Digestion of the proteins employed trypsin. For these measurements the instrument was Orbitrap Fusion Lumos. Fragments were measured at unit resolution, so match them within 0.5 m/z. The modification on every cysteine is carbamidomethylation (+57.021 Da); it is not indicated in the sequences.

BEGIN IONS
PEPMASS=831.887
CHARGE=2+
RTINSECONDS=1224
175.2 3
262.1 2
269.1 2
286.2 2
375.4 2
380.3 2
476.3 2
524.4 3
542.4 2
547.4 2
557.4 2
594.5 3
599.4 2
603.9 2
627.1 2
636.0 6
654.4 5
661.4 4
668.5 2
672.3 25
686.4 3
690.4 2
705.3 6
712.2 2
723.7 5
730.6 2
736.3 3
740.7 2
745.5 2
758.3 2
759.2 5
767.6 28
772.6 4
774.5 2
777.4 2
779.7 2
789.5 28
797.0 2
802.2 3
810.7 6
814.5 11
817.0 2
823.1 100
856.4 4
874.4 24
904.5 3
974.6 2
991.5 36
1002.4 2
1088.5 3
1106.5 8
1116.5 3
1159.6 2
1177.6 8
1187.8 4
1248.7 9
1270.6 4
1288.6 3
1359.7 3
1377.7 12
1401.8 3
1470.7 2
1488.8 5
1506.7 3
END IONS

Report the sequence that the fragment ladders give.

Precursor m/z 831.887, charge 2+, neutral mass 1661.759 Da.

Reading from the C-terminal end, the y series starts at water plus a proton (19.018):
y1 175.2: +156.2 = R
y2 262.1: +86.9 = S
y3 375.4: +113.3 = L/I
y4 476.3: +100.9 = T
y5 547.4: +71.1 = A
y6 661.4: +114.0 = N
y7 789.5: +128.1 = K/Q
y8 904.5: +115.0 = D
y9 991.5: +87.0 = S
y10 1106.5: +115.0 = D
y11 1177.6: +71.1 = A
y12 1248.7: +71.1 = A
y13 1377.7: +129.0 = E
End of the y ladder to MH+: 285.1 = a gap consistent with E + R, or V + W

b series, N-terminal end first, starting from the mass of a proton (1.007):
b2 286.2: +285.2 = a gap consistent with E + R, or V + W
b? 557.4: +271.2 = a gap consistent with D + R
b? 672.3: +114.9 = D
b? 874.4: +202.1 = a gap consistent with A + M, or D + S, or T + T
b? 1002.4: +128.0 = K/Q
b? 1116.5: +114.1 = N
b? 1288.6: +172.1 = a gap consistent with A + T, or D + G
b? 1401.8: +113.2 = L/I
b? 1488.8: +87.0 = S
From: last b ion; to: whole peptide (MH+ - H2O); difference: 156.0 = R

So far the sequence reads {285.2}EAADSD(K/Q)NATLSR, with masses in place of the unread parts. Mass does not tell L from I, so L stands for either.

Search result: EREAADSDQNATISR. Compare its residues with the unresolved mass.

285.2: ER, 285.144 by calculation
Whole peptide: calculated 1661.761 Da, measured 1661.759.

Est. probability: 99%
Peak annotations: 175.2 y1 | 262.1 y2 | 269.1 b2-NH3 | 286.2 b2 | 375.4 y3 | 476.3 y4 | 547.4 y5 | 557.4 b5 | 654.4 b6-H2O | 661.4 y6 | 672.3 b6 | 767.6 y14++ | 789.5 y7 | 823.1 precursor-H2O++ | 856.4 b8-H2O | 874.4 b8 | 904.5 y8 | 991.5 y9 | 1002.4 b9 | 1106.5 y10 | 1116.5 b10 | 1177.6 y11 | 1248.7 y12 | 1270.6 b12-H2O | 1288.6 b12 | 1359.7 y13-H2O | 1377.7 y13 | 1401.8 b13 | 1470.7 b14-H2O | 1488.8 b14